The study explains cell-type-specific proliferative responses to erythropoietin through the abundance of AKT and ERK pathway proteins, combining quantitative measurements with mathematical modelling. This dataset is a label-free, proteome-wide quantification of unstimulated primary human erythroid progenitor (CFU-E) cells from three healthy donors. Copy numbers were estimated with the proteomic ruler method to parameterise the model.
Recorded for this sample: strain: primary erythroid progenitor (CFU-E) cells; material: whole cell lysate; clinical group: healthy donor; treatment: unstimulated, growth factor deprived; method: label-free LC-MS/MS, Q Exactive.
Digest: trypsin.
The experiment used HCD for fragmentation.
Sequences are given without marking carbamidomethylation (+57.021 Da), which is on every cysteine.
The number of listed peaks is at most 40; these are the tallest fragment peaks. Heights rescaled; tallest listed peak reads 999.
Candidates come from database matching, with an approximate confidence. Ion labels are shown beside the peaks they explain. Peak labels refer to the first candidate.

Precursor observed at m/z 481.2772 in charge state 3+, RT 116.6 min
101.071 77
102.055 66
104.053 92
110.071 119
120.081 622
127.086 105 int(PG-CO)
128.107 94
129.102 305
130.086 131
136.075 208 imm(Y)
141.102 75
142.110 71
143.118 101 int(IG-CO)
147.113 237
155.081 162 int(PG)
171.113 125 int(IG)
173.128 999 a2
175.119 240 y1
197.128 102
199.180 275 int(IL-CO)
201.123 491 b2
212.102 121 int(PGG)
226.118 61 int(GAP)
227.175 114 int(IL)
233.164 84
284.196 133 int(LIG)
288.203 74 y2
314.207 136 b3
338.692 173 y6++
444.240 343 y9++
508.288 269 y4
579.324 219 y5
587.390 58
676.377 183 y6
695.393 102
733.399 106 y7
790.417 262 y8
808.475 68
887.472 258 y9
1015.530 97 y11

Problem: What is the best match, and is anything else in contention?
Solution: SILIGAPGGPAGYLR
Match confidence: very strong
Other possibilities: none

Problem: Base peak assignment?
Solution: The peak at m/z 173.128 is a2: the first 2 residues (SI), charge 1+, minus CO.

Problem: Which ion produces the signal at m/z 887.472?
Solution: Peak m/z 887.472 -> y9: the last 9 residues (PGGPAGYLR), charge 1+.

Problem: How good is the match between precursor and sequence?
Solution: Theoretical m/z 481.2769; mass error +0.6 ppm.